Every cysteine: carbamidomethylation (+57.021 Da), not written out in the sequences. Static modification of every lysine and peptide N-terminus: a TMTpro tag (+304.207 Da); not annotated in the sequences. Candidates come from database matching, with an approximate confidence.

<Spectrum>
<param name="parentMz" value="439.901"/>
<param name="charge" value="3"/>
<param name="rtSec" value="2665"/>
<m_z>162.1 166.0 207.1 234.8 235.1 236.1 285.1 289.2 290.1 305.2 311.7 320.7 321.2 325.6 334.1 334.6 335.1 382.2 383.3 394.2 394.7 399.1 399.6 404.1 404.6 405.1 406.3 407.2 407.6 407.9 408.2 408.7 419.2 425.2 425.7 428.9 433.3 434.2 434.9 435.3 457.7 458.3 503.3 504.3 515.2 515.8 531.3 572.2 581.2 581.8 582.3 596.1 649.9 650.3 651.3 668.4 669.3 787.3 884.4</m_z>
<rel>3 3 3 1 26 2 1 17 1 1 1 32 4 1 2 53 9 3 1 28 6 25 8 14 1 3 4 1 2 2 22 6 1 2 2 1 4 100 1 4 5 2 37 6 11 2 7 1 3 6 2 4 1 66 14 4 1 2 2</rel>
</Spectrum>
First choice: EPHFVDGGR (99%)
Theoretical neutral mass: 1316.6798 Da
Matched intensity: 54%
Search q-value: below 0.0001
Protein match: Zinc metalloproteinase / aureolysin (KY5_6977c, A0A291QKM1)
Protein positions: 759-767
Measured neutral mass: 1316.681 Da
Order not shown by the fragments: G7-R9
Matched peaks:
289.2,y3
334.6,b3++
394.2,y7++
399.1,b4-H2O++
404.1,y4
406.3,a1
408.2,b4++
457.7,b5++
503.3,y5 or a2
515.2,b6++
531.3,b2
650.3,y6
651.3,y6 iso1
668.4,b3
669.3,b3 iso1
884.4,y8

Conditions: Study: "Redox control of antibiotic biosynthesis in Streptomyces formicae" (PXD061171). This sample is of Streptomyces formicae origin. Recorded for this sample: material: whole-cell biomass; medium: SFM agar; time: 5 days growth. Digestion was done with trypsin. Precursors were fragmented using CID; instrument: Orbitrap Eclipse. Fragment tolerance: 0.5 m/z.